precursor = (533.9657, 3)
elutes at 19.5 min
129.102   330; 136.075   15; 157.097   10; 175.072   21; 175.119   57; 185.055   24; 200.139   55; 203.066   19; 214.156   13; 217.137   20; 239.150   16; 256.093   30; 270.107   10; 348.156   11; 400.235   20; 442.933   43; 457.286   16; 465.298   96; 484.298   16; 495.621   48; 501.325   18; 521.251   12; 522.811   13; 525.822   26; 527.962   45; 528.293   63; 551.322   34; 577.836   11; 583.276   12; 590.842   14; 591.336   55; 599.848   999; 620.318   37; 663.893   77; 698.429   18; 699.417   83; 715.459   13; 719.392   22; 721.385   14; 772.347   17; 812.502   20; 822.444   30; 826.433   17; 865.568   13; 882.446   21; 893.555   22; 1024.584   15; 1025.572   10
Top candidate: DSAKPGDTITLGIRR
ID confidence: near certain
Mods: none; Formula: C67H118N22O23; Bond coverage: 11 of 14; Protein match: Trypsin-like protein serine protease typically periplasmic contain C-terminal PDZ domain-like protein (Amuc_0670, B2UPX2); Protein's organism: Akkermansia muciniphila; Neutral mass: 1598.875 Da; Order not shown by the fragments: T10-L11, G12-R14
Ions assigned:
129.102   330 (none); 136.075   15 (none); 157.097   10 (none); 175.072   21 (a2); 175.119   57 (y1); 185.055   24 (b2-H2O); 200.139   55 (internal-AK); 203.066   19 (b2); 214.156   13 (none); 217.137   20 (none); 239.150   16 (none); 256.093   30 (b3-H2O); 270.107   10 (internal-PGD); 348.156   11 (none); 400.235   20 (none); 442.933   43 (y12+++); 457.286   16 (none); 465.298   96 (y8++); 484.298   16 (y4-NH3); 495.621   48 (y14+++); 501.325   18 (y4); 521.251   12 (none); 522.811   13 (y9++); 525.822   26 (none); 527.962   45 (precursor-H2O+++); 528.293   63 (precursor-NH3+++); 551.322   34 (y10++); 577.836   11 (none); 583.276   12 (none); 590.842   14 (y11-H2O++); 591.336   55 (y11-NH3++); 599.848   999 (y11++); 620.318   37 (none); 663.893   77 (y12++); 698.429   18 (y6-NH3); 699.417   83 (y13++); 715.459   13 (y6); 719.392   22 (none); 721.385   14 (none); 772.347   17 (b8); 812.502   20 (none); 822.444   30 (none); 826.433   17 (none); 865.568   13 (none); 882.446   21 (none); 893.555   22 (none); 1024.584   15 (none); 1025.572   10 (none)

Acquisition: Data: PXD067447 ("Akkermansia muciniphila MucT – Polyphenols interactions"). The sample material stems from Akkermansia muciniphila ATCC BAA-835. The sample: strain: MucT (ATCC BAA-835); material: cells; medium: basal medium; treatment: vehicle control; time: 12 h. The sample was digested using trypsin. Setup: Orbitrap Exploris 480, HCD.